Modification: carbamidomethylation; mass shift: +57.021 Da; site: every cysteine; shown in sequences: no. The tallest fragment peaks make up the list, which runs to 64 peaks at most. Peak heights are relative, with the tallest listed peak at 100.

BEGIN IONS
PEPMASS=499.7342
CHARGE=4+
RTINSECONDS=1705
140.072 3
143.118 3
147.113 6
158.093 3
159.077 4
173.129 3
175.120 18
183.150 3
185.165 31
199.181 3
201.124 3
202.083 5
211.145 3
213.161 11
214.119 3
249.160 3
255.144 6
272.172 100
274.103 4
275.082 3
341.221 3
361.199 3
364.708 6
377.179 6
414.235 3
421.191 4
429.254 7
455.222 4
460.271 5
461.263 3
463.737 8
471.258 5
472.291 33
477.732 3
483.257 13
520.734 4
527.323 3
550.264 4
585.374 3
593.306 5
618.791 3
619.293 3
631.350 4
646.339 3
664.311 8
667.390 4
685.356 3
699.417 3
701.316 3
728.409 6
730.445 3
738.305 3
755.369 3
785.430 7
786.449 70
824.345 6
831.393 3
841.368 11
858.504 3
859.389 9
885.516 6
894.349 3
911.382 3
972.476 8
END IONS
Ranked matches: {"VRCNNGGTIISCNYDPR": "very strong, 99%"}
Formula: C80H130N28O28S2 | Share of listed intensity explained: 37% | Backbone bonds with an ion: 9 of 16 | Observed mass: 1994.908 Da
Peak assignments: y(1)-NH3 158.093 | y(1) 175.120 | y(2)-NH3 255.144 | y(2) 272.172 | b(8)-H2O²⁺ 421.191 | b(9)-H2O²⁺ 477.732 | y(4) 550.264 | y(5) 664.311 | b(6) 701.316 | y(6) 824.345 | a(8) 831.393 | b(8)-H2O 841.368 | b(8) 859.389 | y(7)-NH3 894.349 | y(7) 911.382 | b(9) 972.476

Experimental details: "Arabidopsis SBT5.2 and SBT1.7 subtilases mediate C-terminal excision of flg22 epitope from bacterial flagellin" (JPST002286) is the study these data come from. Sample details: organism: Arabidopsis thaliana; strain: Columbia; material: submerged culture medium; genotype: wild type; medium: B5 liquid medium with 1% sucrose; extract: Lys-C/trypsin digest. enzyme=trypsin. The fragmentation method was HCD, and the measurements were made on Q Exactive.